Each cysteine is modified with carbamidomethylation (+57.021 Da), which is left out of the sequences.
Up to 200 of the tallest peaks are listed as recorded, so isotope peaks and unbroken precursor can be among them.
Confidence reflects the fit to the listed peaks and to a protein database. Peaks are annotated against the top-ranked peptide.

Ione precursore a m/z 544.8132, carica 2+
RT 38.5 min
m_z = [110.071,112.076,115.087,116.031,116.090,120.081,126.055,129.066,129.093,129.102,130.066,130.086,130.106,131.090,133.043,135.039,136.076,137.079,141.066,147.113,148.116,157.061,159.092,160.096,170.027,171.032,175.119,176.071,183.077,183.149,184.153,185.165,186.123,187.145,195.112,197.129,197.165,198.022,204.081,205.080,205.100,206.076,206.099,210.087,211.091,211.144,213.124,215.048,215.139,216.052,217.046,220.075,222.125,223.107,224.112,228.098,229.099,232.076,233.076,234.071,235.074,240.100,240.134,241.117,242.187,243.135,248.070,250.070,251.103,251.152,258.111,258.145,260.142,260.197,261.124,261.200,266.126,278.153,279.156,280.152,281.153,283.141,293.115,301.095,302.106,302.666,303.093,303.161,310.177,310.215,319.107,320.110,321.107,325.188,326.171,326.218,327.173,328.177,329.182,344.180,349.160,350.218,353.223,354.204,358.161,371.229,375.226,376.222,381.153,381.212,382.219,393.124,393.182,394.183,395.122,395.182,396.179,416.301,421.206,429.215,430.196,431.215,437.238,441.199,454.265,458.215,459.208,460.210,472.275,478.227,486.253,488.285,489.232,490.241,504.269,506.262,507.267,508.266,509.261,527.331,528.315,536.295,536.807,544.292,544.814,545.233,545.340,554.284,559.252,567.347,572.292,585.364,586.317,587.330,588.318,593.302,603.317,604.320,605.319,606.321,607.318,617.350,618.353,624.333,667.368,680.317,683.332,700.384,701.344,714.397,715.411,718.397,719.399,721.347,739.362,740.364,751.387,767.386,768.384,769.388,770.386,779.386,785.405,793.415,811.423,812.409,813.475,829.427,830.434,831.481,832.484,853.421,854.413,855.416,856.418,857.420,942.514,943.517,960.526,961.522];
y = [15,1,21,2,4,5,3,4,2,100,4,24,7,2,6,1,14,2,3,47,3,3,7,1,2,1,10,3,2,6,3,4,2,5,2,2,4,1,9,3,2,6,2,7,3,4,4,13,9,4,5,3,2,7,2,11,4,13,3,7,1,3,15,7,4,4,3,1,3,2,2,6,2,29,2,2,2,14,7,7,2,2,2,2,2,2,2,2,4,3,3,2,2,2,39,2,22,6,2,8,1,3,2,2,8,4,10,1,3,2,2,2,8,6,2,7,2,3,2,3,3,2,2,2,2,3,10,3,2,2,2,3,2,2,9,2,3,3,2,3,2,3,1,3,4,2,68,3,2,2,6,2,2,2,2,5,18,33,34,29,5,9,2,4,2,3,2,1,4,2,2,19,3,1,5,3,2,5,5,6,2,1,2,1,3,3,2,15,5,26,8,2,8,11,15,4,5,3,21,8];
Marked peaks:
- y1-H2O+, 129.102
- y1-NH3+, 130.086
- y1-H2O+ iso1, 130.106
- y1-NH3+ iso1, 131.090
- y1+, 147.113
- y1+ iso1, 148.116
- b2-H2O+, 240.134
- b2-NH3+, 241.117
- y2-H2O+, 242.187
- b2+, 258.145
- y2+, 260.197
- y2+ iso1, 261.200
- ELT-H2O internal, 326.171
- ELT internal, 344.180
- b3-NH3+, 354.204
- LED internal, 358.161
- b3+, 371.229
- y3+, 375.226
- b4-H2O+, 454.265
- TLED internal, 459.208
- TLED internal iso1, 460.210
- b4+, 472.275
- y4-H2O+, 486.253
- y4+, 504.269
- precursor-NH3++, 536.295
- precursor++, 544.814
- b5-H2O+, 567.347
- b5+, 585.364
- y5+, 617.350
- y5+ iso1, 618.353
- y6-H2O+, 700.384
- b6+, 714.397
- y6+, 718.397
- y6+ iso1, 719.399
- b7-H2O+, 811.423
- b7-NH3+, 812.409
- y7-H2O+, 813.475
- b7+, 829.427
- b7+ iso1, 830.434
- y7+, 831.481
- y7+ iso1, 832.484
- b8+, 942.514
- b8+ iso1, 943.517
- y8+, 960.526
- y8+ iso1, 961.522
Peptide candidates:
#1 KELTLEDLK | 0.99
Modified residues: none
Monoisotopic mass: 1087.6125 Da
Intensity explained: 39%
Bonds covered: 8 of 8
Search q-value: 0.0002
Taxon: Homo sapiens
Observed mass: 1087.612 Da
Order not fixed by the main ion series: none

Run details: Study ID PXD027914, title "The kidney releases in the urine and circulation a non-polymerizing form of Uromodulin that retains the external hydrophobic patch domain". Organism of origin: Homo sapiens. Conditions of this sample: material: urine; method: Orbitrap Exploris 480, FAIMS 3 compensation voltages, 180 min gradient. Proteins were subjected to digestion with trypsin. The fragmentation method was HCD.